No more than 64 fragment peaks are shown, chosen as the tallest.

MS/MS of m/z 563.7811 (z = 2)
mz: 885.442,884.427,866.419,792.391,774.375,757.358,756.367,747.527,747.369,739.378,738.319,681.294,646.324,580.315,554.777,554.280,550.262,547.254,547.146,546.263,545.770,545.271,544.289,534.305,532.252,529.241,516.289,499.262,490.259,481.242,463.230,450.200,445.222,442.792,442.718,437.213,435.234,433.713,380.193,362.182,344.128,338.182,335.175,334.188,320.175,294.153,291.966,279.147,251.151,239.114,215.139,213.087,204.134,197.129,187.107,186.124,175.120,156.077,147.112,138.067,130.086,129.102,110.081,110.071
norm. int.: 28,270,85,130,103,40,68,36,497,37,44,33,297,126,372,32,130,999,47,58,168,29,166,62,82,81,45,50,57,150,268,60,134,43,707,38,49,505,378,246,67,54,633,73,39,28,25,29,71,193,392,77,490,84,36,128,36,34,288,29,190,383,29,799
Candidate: EIHTVPDMGK (confident, 99%)
Molecular formula: C48H79N13O16S; Theoretical neutral mass: 1125.5488 Da; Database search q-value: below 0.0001; Neutral mass: 1125.548 Da; Order not shown by the fragments: none
Marked peaks: 547.254: y5 | 110.071: H immonium | 442.718: y8++ | 335.175: y3 | 433.713: y8-H2O++ | 747.369: y7 | 204.134: y2 | 215.139: a2 | 129.102: y1-H2O | 380.193: b3 | 554.777: precursor-H2O++ | 646.324: y6 | 147.112: y1 | 884.427: y8 | 463.230: b4-H2O | 362.182: b3-H2O | 239.114: int(HT) | 130.086: y1-NH3 | 481.242: b4 | 792.391: b7 | 186.124: y2-H2O | 580.315: b5 | 774.375: b7-H2O | 866.419: y8-H2O | 197.129: int(VP) | 529.241: y5-H2O | 213.087: int(PD) | 251.151: int(IH) | 344.128: int(PDM) | 450.200: y4 | 490.259: y9-H2O++ | 338.182: int(HTV) | 499.262: y9++ | 435.234: int(HTVP) | 187.107: y2-NH3

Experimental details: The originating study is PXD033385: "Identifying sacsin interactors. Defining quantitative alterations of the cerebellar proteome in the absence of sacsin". Species in the dataset: Homo sapiens and Mus musculus. Experimental condition: strain: C57BL/6; material: cerebellum; genotype: Sacs knockout; extract: whole tissue lysate (8 M urea); method: Orbitrap Exploris 480. Proteins were subjected to digestion with trypsin. The spectra were recorded with HCD fragmentation.